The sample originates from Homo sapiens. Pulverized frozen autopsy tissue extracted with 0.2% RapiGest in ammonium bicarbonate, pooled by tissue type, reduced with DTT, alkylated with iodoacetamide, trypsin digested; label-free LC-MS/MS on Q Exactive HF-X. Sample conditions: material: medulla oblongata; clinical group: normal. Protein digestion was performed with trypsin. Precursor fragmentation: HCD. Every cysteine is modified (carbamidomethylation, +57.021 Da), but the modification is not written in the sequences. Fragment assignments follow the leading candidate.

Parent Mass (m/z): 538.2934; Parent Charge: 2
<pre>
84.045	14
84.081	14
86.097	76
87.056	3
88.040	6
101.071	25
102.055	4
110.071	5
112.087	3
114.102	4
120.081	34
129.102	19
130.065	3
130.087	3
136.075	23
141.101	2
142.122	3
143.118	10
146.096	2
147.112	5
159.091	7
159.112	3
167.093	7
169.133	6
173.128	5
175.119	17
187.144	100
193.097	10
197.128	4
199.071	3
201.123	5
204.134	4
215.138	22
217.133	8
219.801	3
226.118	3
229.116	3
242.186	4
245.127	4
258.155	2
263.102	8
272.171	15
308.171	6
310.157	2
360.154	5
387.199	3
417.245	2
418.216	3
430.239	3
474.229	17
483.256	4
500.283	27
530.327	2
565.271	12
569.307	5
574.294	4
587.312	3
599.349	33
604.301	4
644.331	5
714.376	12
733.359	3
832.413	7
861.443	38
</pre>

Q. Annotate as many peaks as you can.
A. a2 (187.144) | L/I immonium (86.097) | y7 (861.443) | F immonium (120.081) | y5 (599.349) | y4 (500.283) | b2 (215.138) | y1 (175.119) | E-H2O immonium (84.045) | y6 (714.376) | internal FD (263.102) | D immonium (88.040) | internal VE-CO (201.123) | E immonium (102.055) | b2-H2O (197.128) | y4-NH3 (483.256) | internal VE (229.116) | R-NH3 immonium (112.087)

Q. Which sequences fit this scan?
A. TIFDVPVER
Assignment confidence: 99%

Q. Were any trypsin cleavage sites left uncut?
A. The peptide contains none.

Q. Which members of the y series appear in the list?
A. y1, y4, y5, y6 and y7.

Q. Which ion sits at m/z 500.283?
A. For m/z 500.283, the assignment is y4: the last 4 residues (PVER), charge 1+.

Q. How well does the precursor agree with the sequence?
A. Expected m/z 538.2928; deviation +1.2 ppm.